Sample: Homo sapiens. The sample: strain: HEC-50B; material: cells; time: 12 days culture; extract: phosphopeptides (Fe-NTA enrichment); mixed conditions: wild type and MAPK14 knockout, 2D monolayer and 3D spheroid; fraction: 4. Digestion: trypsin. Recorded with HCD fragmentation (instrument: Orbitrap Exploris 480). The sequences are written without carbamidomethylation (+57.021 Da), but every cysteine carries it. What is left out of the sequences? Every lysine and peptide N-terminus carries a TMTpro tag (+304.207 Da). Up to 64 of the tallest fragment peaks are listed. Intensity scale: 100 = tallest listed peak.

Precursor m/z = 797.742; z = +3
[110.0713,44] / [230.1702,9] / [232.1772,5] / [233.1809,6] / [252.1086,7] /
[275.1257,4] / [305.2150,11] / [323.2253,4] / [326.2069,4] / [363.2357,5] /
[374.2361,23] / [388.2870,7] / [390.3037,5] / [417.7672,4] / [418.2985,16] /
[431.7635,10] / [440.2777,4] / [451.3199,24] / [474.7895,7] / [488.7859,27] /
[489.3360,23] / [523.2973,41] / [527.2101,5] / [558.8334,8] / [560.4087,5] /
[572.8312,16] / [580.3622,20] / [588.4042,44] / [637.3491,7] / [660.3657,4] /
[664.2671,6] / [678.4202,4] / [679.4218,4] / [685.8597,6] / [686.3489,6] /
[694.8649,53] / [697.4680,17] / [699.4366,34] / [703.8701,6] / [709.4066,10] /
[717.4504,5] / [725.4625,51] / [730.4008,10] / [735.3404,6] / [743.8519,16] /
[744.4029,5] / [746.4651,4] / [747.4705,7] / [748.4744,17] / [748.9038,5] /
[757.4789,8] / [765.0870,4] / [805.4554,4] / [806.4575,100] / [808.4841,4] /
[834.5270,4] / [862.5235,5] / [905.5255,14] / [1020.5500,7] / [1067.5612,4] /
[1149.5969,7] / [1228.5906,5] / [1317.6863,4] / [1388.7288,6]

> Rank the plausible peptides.
IAVHHNS(ph)VEDVPEEK
Assignment confidence: 99%

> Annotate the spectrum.
110.0713 (immonium H); 252.1086 (internal HN); 275.1257 (internal HH); 305.2150 (whole tag); 363.2357 (b4 2+); 390.3037 (a1); 418.2985 (b1); 431.7635 (b5 2+); 451.3199 (y1); 488.7859 (b6 2+); 489.3360 (b2); 523.2973 (b7-H3PO4 2+); 560.4087 (a3); 572.8312 (b8-H3PO4 2+); 580.3622 (y2); 588.4042 (b3); 637.3491 (b9-H3PO4 2+); 694.8649 (b10-H3PO4 2+); 697.4680 (a4); 709.4066 (y3); 725.4625 (b4); 735.3404 (b10-NH3 2+); 743.8519 (b10 2+); 744.4029 (b11-H3PO4 2+); 765.0870 (prec-H3PO4 3+); 806.4575 (y4); 834.5270 (a5); 862.5235 (b5); 905.5255 (y5); 1020.5500 (y6); 1149.5969 (y7); 1317.6863 (y9-H3PO4); 1388.7288 (b10-H3PO4)

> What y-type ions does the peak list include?
y1, y2, y3, y4, y5, y6 and y7.